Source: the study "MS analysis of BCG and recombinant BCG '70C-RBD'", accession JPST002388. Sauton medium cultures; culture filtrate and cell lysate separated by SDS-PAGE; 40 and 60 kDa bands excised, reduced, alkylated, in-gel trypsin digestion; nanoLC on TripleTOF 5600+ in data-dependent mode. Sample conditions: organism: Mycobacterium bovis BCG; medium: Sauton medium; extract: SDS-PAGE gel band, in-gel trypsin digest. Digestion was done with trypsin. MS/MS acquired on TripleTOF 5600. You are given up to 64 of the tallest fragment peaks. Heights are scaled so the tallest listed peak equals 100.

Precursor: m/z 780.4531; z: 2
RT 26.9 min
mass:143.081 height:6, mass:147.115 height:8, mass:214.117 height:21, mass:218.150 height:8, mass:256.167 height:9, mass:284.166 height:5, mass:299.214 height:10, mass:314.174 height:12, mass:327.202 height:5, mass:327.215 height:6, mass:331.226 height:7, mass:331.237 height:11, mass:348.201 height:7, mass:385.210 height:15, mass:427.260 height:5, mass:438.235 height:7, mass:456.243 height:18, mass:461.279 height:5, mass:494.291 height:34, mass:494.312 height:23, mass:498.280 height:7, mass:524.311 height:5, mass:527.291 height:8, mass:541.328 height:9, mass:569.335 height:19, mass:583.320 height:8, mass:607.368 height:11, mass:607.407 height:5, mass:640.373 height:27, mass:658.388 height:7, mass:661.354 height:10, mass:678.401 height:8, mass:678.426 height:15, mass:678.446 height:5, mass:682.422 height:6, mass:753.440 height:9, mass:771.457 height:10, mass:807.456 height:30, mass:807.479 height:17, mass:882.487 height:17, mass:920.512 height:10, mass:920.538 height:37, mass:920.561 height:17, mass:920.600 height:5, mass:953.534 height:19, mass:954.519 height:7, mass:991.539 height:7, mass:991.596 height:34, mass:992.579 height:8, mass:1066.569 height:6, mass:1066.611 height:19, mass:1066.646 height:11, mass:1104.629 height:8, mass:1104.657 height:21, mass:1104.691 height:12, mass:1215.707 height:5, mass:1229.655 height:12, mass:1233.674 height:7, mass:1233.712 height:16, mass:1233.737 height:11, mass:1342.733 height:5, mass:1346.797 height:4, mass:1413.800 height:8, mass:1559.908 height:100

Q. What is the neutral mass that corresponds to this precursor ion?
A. 1558.892 Da, where the mass equals 2 times (m/z − 1.00728).

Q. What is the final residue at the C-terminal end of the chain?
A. Lysine, written K.

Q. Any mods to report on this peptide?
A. No reportable modification.

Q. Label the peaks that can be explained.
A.
143.08 → b2
147.12 → y1
214.12 → b3
218.15 → y2
256.17 → internal-AAL
327.20 → b4
331.24 → y3
385.21 → internal-AALE
438.24 → b5-H2O
456.24 → b5
461.28 → internal-ALYL
494.29 → y4
569.34 → b6
640.37 → b7
678.43 → y6
753.44 → b8
771.46 → precursor-H2O^2
807.46 → y7
882.49 → b9
920.54 → y8
953.53 → b10
991.60 → y9
1066.61 → b11
1104.66 → y10
1215.71 → y11-H2O
1229.66 → b12
1233.71 → y11
1346.80 → y12
1413.80 → b14
1559.91 → precursor

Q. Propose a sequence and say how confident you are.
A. AAALELALEALYLAK
Confidence: confident, 99%

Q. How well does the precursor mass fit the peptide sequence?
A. Referenced to the computed m/z of 780.4558, the error is -3.5 ppm.

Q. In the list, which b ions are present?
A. b2, b3, b4, b5, b6, b7, b8, b9, b10, b11, b12 and b14.

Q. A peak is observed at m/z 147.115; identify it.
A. The m/z 147.115 peak is y1, meaning the last residue (K), charge 1+.